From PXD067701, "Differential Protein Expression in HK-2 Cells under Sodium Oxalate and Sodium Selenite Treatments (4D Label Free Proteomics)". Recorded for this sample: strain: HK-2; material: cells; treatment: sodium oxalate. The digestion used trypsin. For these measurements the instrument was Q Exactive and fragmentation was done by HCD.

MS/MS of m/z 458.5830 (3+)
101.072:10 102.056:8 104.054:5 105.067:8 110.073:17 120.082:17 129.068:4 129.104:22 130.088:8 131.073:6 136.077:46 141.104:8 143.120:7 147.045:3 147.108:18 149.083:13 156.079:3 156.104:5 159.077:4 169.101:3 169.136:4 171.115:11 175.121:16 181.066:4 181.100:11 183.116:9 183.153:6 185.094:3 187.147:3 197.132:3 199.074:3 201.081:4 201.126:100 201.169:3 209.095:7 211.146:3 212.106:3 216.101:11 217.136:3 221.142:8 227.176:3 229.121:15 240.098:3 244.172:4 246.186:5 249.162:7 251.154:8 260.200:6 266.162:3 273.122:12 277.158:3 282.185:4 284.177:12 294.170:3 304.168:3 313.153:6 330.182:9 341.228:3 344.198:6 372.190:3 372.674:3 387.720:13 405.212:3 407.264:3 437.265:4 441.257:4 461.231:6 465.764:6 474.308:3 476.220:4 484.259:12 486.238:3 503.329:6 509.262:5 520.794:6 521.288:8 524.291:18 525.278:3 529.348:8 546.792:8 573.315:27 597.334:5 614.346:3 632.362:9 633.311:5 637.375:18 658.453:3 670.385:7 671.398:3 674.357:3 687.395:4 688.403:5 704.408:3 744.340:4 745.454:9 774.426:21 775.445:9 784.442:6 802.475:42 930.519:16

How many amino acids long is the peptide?
It has 12 residues.

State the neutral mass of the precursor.
1372.727 Da [(m/z − 1.00728) × 3].

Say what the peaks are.
175.121 [y1 +R], 524.291 [y4 +SVY], 637.375 [y5 +I], 774.426 [y6 +H], 387.720 [y6²⁺], 930.519 [y8 +GV], 465.764 [y8²⁺], 573.315 [y10²⁺ +SQ], 229.121 [b2 +DI], 520.794 [y9-H2O²⁺], 521.288 [y9-NH3²⁺], 201.126 [a2], 273.122 [internal SQG], 372.190 [internal SQGV], 101.072 [Q immonium], 110.073 [H immonium], 136.077 [Y immonium]

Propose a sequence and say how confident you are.
DISQGVHISVYR
Posterior probability: 98%